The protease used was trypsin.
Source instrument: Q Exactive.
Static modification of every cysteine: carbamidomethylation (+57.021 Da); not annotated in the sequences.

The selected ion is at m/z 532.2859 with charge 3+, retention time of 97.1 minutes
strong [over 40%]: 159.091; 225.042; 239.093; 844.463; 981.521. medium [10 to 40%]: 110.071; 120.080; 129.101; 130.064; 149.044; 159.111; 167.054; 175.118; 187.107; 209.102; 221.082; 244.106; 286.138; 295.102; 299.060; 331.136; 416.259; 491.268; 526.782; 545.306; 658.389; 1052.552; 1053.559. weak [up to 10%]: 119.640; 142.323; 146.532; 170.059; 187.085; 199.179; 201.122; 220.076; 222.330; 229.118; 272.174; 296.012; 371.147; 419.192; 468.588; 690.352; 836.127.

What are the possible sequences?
{"VSGWLAHWLEQLR": 0.99}

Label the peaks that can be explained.
110.071 [immonium H] | 159.091 [immonium W] | 159.111 [a_2] | 175.118 [y_1] | 187.107 [b_2] | 331.136 [SGW internal] | 416.259 [y_3] | 491.268 [y_7²⁺] | 526.782 [y_8²⁺] | 545.306 [y_4] | 658.389 [y_5] | 844.463 [y_6] | 981.521 [y_7] | 1052.552 [y_8]

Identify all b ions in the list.
b2.

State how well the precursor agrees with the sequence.
Taking 532.2878 as the calculated m/z, the error equals -3.6 ppm.

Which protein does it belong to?
Citrate synthase (gltA, A0A0K2GD35), residues 340 to 352.

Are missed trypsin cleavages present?
No missed sites.